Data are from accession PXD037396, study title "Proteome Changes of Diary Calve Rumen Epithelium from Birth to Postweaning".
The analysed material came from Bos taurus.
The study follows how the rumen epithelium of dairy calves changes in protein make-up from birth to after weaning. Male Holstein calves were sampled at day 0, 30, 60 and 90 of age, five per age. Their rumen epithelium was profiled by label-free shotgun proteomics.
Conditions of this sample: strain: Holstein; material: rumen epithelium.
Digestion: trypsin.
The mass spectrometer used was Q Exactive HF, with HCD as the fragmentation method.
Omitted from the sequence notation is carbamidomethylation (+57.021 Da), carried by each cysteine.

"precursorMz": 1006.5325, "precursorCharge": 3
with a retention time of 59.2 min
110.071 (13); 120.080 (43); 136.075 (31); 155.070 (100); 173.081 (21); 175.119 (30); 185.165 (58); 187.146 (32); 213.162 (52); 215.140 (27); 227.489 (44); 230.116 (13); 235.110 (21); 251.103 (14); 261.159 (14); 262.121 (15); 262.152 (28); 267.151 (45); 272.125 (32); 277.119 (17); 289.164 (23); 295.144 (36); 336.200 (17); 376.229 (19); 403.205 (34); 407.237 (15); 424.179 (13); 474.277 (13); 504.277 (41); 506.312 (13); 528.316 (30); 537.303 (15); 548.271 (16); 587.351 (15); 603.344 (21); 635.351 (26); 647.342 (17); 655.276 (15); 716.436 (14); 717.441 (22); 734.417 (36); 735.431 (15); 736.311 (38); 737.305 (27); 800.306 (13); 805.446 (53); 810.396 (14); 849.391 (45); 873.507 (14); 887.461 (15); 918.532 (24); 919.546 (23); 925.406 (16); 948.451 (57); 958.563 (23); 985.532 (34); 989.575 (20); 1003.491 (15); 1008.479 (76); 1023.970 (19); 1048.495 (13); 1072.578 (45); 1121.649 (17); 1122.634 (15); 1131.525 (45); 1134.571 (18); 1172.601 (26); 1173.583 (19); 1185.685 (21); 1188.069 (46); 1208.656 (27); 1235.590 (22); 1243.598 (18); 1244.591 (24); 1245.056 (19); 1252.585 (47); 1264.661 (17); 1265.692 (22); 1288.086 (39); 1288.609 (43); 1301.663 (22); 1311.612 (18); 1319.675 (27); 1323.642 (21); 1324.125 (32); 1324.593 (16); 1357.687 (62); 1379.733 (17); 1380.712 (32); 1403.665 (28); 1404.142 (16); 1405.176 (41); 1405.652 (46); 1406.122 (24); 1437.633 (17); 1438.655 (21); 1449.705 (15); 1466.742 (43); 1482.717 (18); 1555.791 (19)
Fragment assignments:
175.119: y1
262.152: y2
504.277: y4
603.344: y5
716.436: y6
958.563: y8
1208.656: y10
1265.692: y11
1379.733: y12
1466.742: y13
336.200: b3
407.237: b4
506.312: b5
635.351: b6
734.417: b7
805.446: b8
918.532: b9
989.575: b10
1449.705: y13-NH3
110.071: Imm-H
120.080: Imm-F
136.075: Imm-Y
Candidates, best first: {"VVHAVEVALATFNAESNGSYLQ(deam)LVEISR": "good, 95%"}
Modified residues: deamidation on Q22; Intensity explained: 21%; Cleavages seen: 18 of 27; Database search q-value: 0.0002; Protein match: Alpha-2-HS-glycoprotein (AHSG, P12763); Location: 160-187; Protein's organism: Bos taurus